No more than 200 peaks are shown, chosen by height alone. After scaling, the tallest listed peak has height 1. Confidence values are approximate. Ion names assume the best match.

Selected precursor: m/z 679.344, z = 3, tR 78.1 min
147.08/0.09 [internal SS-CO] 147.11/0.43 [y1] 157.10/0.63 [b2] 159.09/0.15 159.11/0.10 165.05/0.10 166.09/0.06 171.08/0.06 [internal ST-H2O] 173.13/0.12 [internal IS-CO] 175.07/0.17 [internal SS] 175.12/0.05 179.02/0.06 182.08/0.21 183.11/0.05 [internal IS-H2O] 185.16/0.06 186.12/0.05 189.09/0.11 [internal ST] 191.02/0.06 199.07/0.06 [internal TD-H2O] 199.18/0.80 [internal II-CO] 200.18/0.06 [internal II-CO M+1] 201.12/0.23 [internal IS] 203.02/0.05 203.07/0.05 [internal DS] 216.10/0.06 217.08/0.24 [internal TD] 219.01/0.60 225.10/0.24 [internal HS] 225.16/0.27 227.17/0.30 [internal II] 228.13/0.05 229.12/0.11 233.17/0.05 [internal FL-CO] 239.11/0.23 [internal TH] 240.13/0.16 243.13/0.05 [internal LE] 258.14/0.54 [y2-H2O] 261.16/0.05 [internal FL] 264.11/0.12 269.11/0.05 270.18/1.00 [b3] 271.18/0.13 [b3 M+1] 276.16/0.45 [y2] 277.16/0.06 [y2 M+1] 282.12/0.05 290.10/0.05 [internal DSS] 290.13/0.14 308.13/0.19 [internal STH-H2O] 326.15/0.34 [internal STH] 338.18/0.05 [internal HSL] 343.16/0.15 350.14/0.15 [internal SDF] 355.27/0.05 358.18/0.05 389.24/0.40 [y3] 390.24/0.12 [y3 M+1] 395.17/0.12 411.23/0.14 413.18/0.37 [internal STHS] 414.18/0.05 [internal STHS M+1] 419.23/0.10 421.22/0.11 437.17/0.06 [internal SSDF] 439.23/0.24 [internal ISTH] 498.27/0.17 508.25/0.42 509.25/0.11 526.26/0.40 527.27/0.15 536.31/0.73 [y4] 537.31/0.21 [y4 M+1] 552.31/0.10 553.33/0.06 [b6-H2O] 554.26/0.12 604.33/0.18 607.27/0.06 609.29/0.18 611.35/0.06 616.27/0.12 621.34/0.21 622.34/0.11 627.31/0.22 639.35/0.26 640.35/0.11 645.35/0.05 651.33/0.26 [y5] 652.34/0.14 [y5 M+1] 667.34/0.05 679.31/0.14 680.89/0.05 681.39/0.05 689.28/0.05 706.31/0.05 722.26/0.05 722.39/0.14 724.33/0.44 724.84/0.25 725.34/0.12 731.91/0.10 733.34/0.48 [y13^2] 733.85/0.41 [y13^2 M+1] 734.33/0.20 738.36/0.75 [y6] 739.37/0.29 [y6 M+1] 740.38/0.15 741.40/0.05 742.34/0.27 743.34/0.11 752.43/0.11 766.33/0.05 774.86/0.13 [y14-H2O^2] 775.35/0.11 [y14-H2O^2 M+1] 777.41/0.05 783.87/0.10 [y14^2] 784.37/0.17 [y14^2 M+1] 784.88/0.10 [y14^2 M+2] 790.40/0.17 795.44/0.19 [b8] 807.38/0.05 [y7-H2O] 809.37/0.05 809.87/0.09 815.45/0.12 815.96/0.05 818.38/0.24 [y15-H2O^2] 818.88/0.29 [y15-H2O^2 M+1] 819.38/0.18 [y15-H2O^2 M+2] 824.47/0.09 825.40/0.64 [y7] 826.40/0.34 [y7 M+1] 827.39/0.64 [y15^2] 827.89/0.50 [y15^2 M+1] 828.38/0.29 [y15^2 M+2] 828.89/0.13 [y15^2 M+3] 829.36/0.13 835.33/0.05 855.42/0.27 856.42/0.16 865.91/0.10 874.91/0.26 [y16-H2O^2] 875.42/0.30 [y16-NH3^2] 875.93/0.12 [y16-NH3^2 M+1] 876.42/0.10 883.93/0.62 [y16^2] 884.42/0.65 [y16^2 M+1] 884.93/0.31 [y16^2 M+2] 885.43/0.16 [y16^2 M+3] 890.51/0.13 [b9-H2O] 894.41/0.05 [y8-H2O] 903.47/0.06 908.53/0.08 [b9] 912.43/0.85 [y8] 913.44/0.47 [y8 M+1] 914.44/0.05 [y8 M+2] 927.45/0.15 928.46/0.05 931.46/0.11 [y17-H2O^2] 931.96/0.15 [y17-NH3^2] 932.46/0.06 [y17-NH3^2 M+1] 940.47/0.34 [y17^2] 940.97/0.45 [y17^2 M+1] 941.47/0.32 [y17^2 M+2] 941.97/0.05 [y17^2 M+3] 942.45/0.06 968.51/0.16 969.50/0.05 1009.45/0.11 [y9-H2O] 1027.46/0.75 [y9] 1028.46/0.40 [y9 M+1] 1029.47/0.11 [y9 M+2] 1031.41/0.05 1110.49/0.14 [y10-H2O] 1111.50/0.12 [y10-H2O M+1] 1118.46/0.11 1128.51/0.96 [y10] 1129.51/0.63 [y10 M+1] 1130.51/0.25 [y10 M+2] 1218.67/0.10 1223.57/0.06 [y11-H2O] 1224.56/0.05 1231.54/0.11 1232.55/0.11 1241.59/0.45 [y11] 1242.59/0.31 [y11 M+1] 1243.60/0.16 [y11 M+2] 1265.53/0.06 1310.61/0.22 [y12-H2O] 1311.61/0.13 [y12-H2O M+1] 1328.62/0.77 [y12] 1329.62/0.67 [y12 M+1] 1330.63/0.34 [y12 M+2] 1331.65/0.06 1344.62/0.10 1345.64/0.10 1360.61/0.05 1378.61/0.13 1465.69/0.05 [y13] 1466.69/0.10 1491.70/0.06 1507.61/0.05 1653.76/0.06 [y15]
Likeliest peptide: GVIISTHSLTDSSSDFLEK - very high
PTMs: none
Calculated mass: 2035.0110 Da
Matched intensity: 70%
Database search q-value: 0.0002
From protein: Senataxin (Setx, A0A8I5ZYQ6)
Position in protein: 734-752
Stretches of unproven order: G1-V2

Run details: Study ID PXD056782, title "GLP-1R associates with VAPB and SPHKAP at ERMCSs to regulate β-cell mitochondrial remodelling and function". Sampled organism(s): Rattus norvegicus. Recorded for this sample: material: beta cell line (insulinoma cells); extract: anti-FLAG co-immunoprecipitate, on-bead tryptic digest. Digestion of the proteins employed trypsin. Spectra from Q Exactive, fragmentation method HCD.